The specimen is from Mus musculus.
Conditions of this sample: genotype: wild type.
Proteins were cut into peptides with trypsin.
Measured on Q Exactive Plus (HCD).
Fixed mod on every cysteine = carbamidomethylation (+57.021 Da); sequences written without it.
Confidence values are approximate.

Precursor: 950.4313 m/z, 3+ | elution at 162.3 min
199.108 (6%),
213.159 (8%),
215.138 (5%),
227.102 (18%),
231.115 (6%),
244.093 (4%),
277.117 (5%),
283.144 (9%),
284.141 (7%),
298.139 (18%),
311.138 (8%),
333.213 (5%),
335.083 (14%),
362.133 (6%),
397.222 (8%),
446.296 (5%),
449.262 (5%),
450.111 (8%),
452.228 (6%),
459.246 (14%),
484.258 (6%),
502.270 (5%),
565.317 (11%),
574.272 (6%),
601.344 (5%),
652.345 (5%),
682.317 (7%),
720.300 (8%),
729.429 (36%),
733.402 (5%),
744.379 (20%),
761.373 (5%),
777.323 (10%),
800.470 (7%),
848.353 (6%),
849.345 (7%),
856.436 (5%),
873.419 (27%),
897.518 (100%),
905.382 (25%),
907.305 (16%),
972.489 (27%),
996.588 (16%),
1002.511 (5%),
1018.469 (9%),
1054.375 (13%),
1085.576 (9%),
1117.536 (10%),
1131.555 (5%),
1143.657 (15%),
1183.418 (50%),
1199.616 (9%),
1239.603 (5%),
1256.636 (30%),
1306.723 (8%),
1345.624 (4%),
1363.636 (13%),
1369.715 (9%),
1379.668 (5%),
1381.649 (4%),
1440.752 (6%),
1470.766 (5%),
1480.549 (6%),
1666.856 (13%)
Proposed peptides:
* [+43.0058]-MCDPGMTAFEPEALGNLVEGLDFHR (highly likely, 90%)
PTMs: carbamylation on the N-terminus
Formula: C122H185N33O40S3
Error: +3.6 ppm
Share of listed intensity explained: 39%
Bond coverage: 15 of 24
From protein: Calcium/calmodulin-dependent protein kinase type II subunit alpha (Camk2a, P11798)
Residues: 372-396
Precursor neutral mass: 2848.272 Da
Order not shown by the fragments: M1-C2, P4-A8, P11-E12, G20-L21, F23-R25
Assigned peaks: y(3)+ at 459.25, y(4)+ at 574.27, y(6)+ at 744.38, y(7)+ at 873.42, y(8)+ at 972.49, y(9)+ at 1085.58, y(10)+ at 1199.62, y(11)+ at 1256.64, y(12)+ at 1369.72, y(13)+ at 1440.75, y(15)+ at 1666.86, b(2)+ at 335.08, b(3)+ at 450.11, b(8)+ at 907.31, b(9)+ at 1054.38, b(10)+ at 1183.42, b(13)+ at 1480.55, y(11)-NH3+ at 1239.60, int PEA at 298.14